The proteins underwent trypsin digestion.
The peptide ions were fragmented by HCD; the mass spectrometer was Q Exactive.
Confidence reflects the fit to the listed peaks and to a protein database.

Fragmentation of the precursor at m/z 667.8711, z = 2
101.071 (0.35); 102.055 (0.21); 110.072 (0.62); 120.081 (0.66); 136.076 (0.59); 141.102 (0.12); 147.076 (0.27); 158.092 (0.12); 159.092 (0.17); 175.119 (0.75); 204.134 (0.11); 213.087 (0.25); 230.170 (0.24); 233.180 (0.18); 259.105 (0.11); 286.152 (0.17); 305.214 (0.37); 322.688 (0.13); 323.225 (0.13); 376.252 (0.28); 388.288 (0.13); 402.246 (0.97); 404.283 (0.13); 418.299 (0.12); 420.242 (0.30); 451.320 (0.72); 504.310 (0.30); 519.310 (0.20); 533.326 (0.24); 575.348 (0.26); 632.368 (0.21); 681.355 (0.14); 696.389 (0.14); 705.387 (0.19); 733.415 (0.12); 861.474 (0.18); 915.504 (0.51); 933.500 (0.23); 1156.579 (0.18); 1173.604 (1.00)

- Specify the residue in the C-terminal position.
  R = arginine.

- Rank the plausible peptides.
  [TMTpro]-DVWIDVQR, probability 98%

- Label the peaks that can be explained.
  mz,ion
175.119,y(1)
402.246,y(3)
915.504,y(7)
420.242,b(1)
519.310,b(2)
705.387,b(3)
933.500,b(5)
158.092,y(1)-NH3
286.152,y(2)-NH3
101.071,Imm-Q
159.092,Imm-W
305.214,whole tag

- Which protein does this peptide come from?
  Cytoplasmic dynein 1 heavy chain 1 (DYNC1H1, Q14204), residues 1535 to 1542.